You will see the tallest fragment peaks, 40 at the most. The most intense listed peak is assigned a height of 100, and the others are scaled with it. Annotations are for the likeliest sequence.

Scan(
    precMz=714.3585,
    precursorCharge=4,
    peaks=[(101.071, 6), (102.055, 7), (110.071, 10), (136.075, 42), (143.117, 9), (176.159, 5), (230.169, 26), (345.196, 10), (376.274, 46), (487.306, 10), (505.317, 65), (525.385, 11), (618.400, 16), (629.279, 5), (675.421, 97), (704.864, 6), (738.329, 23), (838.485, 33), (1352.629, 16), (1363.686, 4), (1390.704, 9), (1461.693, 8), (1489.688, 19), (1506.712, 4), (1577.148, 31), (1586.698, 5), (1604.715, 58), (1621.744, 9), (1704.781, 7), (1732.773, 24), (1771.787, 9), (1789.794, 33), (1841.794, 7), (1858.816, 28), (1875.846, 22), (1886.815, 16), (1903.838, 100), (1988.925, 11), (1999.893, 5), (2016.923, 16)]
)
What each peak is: y1 = 376.27, y2 = 505.32, y3 = 618.40, y4 = 675.42, y5 = 838.49, b1 = 345.20, b4 = 738.33, b9 = 1352.63, b10 = 1489.69, b11 = 1604.72, b12 = 1732.77, b13 = 1789.79, b14 = 1903.84, b15 = 2016.92, y2-H2O = 487.31, b11-H2O = 1586.70, b13-H2O = 1771.79, b14-NH3 = 1886.82, b15-NH3 = 1999.89, a10 = 1461.69, a12 = 1704.78, a14 = 1875.85, a15 = 1988.93, imm Q = 101.07, imm E = 102.06, imm H = 110.07, imm Y = 136.08, tag ion = 230.17
Sequences that fit:
1) [+229.1629]-DFMDETIRDHDQGNLYGLEK[+229.1629]	99%
Modified residues: a TMT 6/10/11-plex tag on the N-terminus and a TMT 6/10/11-plex tag on K20
Calculated monoisotopic mass: 2853.4009 Da
Share of listed intensity explained: 85%
Bonds covered: 13 of 19
Organism: Nematostella vectensis
Neutral mass: 2853.405 Da
Order not fixed by the main ion series: F2-D4, E5-D9

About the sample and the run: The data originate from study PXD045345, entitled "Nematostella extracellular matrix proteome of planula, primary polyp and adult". The sample originates from Nematostella vectensis. Enzyme used for proteolysis: trypsin. For these measurements the instrument was Q Exactive.